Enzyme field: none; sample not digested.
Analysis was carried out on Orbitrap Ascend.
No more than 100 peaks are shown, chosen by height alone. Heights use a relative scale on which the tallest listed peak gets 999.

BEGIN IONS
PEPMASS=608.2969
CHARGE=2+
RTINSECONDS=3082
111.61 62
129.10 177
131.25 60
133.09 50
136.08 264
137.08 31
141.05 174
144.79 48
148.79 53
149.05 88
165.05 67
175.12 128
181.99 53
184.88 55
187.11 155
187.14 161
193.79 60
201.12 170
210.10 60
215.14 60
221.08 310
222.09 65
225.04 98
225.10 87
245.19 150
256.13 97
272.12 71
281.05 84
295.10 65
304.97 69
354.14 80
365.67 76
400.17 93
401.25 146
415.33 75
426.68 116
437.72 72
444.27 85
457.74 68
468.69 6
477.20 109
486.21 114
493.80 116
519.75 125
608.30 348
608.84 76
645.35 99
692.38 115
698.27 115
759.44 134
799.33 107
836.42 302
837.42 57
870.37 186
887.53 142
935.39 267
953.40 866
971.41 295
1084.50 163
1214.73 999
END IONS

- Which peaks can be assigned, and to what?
  225.10 b2, 245.19 y2, 354.14 b3, 400.17 b7²⁺, 426.68 b8-H2O²⁺, 477.20 b9-H2O²⁺, 486.21 b9²⁺, 608.30 parent²⁺, 698.27 b6, 799.33 b7, 870.37 b8, 953.40 b9-H2O, 971.41 b9, 1084.50 b10

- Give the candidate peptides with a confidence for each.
  SHEESQTATLL
Chance of being right: 99%
Next best: none

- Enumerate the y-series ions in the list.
  y2.

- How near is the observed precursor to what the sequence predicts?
  Referenced to the computed m/z of 608.2962, the error is +1.1 ppm.